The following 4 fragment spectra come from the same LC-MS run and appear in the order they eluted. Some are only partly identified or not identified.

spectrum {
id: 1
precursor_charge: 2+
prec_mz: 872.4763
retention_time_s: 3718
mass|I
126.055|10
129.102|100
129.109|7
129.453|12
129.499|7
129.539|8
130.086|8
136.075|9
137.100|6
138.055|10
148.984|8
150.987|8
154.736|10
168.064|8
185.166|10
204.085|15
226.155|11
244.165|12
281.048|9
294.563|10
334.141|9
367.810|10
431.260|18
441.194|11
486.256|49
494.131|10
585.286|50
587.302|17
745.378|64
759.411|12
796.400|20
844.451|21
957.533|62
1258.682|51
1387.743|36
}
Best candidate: DLKETTVLVAQN[+0.9840]GNIK
ID confidence: fairly confident
Chemical formula: C75H130N20O27
Calculated mass: 1742.9414 Da
Explained peaks:
129.102: y1-H2O
130.086: y1-NH3
431.260: y4
486.256: b4
587.302: b5
745.378: y7
844.451: y8
957.533: y9
1258.682: y12
1387.743: y13

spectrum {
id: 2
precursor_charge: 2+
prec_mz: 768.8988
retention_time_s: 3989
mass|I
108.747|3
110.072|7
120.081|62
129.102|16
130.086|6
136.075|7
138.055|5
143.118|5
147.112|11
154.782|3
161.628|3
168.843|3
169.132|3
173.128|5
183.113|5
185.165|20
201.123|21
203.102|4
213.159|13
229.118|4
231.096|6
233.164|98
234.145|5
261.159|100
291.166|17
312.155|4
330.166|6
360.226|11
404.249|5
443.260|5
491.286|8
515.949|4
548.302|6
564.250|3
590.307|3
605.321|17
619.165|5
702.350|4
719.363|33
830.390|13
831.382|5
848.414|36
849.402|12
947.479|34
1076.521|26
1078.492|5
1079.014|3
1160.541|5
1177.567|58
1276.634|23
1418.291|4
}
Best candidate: FLVTEVENGGSLGSK
ID confidence: confident
Chemical formula: C67H109N17O24
Calculated mass: 1535.7831 Da
Explained peaks:
120.081: imm. F
129.102: y1-H2O
130.086: y1-NH3
147.112: y1
173.128: internal-VT-CO
183.113: internal-VT-H2O
185.165: internal-LV-CO
201.123: internal-VT
203.102: internal-TE-CO
213.159: internal-LV
229.118: internal-EV
231.096: internal-TE
233.164: a2
234.145: y2
261.159: b2
291.166: y3
312.155: internal-VTE-H2O
330.166: internal-VTE
360.226: b3
404.249: y4
443.260: b4-H2O
491.286: y5
548.302: y6
590.307: b5
605.321: y7
702.350: y8-NH3
719.363: y8
830.390: y9-H2O
831.382: y9-NH3
848.414: y9
947.479: y10
1076.521: y11
1160.541: y12-NH3
1177.567: y12
1276.634: y13

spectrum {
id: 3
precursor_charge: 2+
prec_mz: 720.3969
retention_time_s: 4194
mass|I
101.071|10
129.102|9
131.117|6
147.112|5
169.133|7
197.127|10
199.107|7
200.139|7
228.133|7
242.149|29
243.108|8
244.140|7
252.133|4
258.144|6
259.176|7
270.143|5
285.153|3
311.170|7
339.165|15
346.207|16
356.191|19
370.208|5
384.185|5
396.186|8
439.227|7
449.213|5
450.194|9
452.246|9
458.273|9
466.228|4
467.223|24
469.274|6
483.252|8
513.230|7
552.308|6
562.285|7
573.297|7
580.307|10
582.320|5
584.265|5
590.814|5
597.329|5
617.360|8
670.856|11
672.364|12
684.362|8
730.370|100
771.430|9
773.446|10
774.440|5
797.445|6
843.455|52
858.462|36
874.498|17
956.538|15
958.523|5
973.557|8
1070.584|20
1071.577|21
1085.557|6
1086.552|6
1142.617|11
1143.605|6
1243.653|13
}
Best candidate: GALQNIIPAS[+27.9949]TGAAK
ID confidence: tentative
Also possible: GALQNIIPAST[+27.9949]GAAK - doubtful
Same sequence; the site is what is uncertain.
Explained peaks (first sequence):
101.071: a2
129.102: y1-H2O
147.112: y1
200.139: y2-H2O
228.133: internal-NI
242.149: b3
243.108: internal-QN
346.207: y4
356.191: internal-LQN
370.208: b4
467.223: b5-NH3
469.274: internal-LQNI
513.230: internal-PAS[+27.9949]TGA
562.285: y6
580.307: b6-NH3
590.814: y12-H2O++
597.329: b6
730.370: y8
843.455: y9
956.538: y10
1070.584: y11

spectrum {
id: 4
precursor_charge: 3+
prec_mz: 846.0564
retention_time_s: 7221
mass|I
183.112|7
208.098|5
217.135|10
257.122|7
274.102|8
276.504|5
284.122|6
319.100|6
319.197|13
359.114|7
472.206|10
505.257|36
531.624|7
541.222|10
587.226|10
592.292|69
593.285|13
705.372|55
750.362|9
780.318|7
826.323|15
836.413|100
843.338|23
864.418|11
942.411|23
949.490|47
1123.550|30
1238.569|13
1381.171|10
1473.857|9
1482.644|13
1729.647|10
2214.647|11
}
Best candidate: AEGS[+27.9949]DVANAVLDGADC[+71.0371]IMLSGETAK
ID confidence: doubtful
Explained peaks:
257.122: internal-ANA
274.102: internal-SGE
319.197: y3
505.257: y5
587.226: b6
592.292: y6
705.372: y7
826.323: b9-NH3
836.413: y8
843.338: b9
942.411: b10
949.490: y9
1123.550: y10
1238.569: y11

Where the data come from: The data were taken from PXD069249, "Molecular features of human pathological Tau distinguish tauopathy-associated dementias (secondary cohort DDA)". The analysed material came from Homo sapiens. Pathological Tau was isolated from post-mortem brain tissue of people with different tauopathies to find disease-specific molecular features. This subset compares progressive supranuclear palsy, corticobasal degeneration and Pick's disease in one brain region (Brodmann area 39). For digestion, trypsin was used. Instrument: Q Exactive HF (fragmentation by HCD).